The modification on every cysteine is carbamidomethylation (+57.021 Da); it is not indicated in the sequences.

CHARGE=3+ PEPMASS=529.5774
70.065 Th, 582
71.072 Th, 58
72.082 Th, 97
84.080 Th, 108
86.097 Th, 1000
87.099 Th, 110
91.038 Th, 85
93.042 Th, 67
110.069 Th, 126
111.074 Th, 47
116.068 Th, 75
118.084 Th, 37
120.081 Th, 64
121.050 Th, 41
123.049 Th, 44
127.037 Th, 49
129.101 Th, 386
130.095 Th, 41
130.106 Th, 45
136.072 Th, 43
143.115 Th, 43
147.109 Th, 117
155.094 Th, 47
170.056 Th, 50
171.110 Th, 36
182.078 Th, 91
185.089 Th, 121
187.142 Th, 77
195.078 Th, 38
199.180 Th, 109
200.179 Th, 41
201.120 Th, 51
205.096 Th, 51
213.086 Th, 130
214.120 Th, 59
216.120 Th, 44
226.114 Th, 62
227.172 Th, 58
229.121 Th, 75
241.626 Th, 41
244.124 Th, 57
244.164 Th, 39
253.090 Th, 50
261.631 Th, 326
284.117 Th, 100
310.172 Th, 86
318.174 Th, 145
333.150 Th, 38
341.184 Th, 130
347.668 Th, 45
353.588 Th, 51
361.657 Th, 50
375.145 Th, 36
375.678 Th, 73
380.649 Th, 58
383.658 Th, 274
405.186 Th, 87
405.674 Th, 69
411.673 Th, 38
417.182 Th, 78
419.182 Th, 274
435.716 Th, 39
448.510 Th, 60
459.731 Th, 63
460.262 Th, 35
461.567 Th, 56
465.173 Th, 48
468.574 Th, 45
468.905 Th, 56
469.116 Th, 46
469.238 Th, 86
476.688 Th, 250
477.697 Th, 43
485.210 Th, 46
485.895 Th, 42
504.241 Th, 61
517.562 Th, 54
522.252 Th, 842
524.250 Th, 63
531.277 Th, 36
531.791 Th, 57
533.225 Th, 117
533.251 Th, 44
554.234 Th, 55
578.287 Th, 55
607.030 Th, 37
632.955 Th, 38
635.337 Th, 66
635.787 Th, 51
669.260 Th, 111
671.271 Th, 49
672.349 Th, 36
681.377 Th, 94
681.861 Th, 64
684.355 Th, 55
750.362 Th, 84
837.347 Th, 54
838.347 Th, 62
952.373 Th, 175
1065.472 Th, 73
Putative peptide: DPN[Deamidated]HFGPADLPDKY (confidence 0.95)
Modifications: deamidation on N3
Calculated mass: 1585.7049 Da
Backbone bonds with an ion: 9 of 13
Precursor neutral mass: 1585.710 Da
Matched peaks:
* 70.065 = Imm-P
* 84.080 = Imm-K-NH3
* 86.097 = Imm-L/I
* 87.099 = Imm-L/I 13C
* 110.069 = Imm-H
* 120.081 = Imm-F
* 136.072 = Imm-Y
* 182.078 = y1
* 185.089 = a2
* 195.078 = b2-H2O
* 205.096 = internal FG
* 213.086 = b2
* 253.090 = internal N[Deamidated]H
* 261.631 = y4 2+
* 310.172 = y2
* 318.174 = y5 2+
* 375.145 = b7-NH3 2+
* 375.678 = y6 2+
* 383.658 = b7 2+
* 419.182 = b8 2+
* 459.731 = y8 2+
* 465.173 = b4
* 476.688 = b9 2+
* 504.241 = y4-H2O
* 522.252 = y4
* 533.225 = b10 2+
* 554.234 = internal PN[Deamidated]HFG
* 635.337 = y5
* 669.260 = b6
* 750.362 = y6
* 837.347 = b8
* 952.373 = b9
* 1065.472 = b10

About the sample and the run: Sample organism: Capra hircus. Enzymatic digestion was performed using trypsin.